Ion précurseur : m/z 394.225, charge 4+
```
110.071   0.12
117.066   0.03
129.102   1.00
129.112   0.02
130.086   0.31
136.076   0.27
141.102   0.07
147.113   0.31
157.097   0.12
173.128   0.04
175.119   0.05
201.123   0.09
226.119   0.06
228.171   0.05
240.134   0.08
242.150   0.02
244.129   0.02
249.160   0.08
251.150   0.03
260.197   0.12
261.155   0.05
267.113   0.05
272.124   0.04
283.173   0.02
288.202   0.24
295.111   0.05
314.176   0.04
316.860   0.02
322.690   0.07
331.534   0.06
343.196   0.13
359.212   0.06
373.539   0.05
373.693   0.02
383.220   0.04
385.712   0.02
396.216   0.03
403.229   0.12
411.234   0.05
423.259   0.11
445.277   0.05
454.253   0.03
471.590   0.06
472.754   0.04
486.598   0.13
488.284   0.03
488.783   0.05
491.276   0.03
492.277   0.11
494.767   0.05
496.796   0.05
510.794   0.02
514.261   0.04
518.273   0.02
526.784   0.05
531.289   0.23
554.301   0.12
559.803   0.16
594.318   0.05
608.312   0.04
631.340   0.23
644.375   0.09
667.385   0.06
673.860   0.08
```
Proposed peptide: VKDIHEK(+57.02)IMYIK, probability 0.50; or VKDIHE(+57.02)KIMYIK, probability 0.15; or VKDIH(+57.02)EKIMYIK, probability 0.10; or anything else, probability 0.25
Measured neutral mass: 1572.871 Da
Peak identities, assuming the first:
Imm-H: 110.07
y1-18: 129.10
y1-17: 130.09
Imm-Y: 136.08
y1: 147.11
b2: 228.17
y2: 260.20
b3: 343.20
y8^3: 373.54
y9^3: 411.23
y3: 423.26
b7^2: 454.25
y7^2: 491.28
y11^3: 492.28
b8^2: 510.79
y4: 554.30
y8^2: 559.80
y5: 667.39
y10^2: 673.86

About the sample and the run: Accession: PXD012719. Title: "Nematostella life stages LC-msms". Taxon: Nematostella vectensis. Proteins were cut into peptides with trypsin. MS/MS on Q Exactive, fragmentation by HCD.